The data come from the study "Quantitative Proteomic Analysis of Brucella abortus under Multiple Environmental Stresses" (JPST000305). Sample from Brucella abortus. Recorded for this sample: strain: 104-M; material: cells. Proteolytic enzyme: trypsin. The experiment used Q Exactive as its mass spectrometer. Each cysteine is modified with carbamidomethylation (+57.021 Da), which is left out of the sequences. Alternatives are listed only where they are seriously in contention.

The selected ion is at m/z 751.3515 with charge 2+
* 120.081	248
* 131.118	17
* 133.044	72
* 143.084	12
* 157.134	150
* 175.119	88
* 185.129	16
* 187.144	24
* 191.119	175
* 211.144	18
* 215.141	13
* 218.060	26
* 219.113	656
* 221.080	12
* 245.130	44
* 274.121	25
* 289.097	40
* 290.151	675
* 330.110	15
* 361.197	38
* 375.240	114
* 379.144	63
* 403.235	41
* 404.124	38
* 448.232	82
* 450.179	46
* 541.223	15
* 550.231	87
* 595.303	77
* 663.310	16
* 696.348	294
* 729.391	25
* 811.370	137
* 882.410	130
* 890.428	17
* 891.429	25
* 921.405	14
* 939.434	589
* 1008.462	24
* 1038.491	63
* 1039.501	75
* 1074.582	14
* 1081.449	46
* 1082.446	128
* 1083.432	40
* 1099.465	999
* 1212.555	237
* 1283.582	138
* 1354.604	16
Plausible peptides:
1) FAAICGADTFSWR (99%)
Mods: only the fixed ones
Calculated mass: 1500.6820 Da
Precursor mass error: +4.3 ppm
Protein: Phosphoglycolate phosphatase (cbbZ, Q57DC1)
Position in protein: 137-149
Species: Brucella abortus
Measured neutral mass: 1500.688 Da
Labelled peaks: Imm-F at 120.081; Imm-C(cam) at 133.044; internal AI-CO at 157.134; y1 at 175.119; internal AI at 185.129; a2 at 191.119; internal CG at 218.060; b2 at 219.113; internal IC at 274.121; internal CGA at 289.097; b3 at 290.151; y2 at 361.197; a4 at 375.240; b4 at 403.235; internal CGAD at 404.124; y3 at 448.232; y9++ at 550.231; y4 at 595.303; y5 at 696.348; y6 at 811.370; y7 at 882.410; y8 at 939.434; y9-H2O at 1081.449; y9-NH3 at 1082.446; y9 at 1099.465; y10 at 1212.555; y11 at 1283.582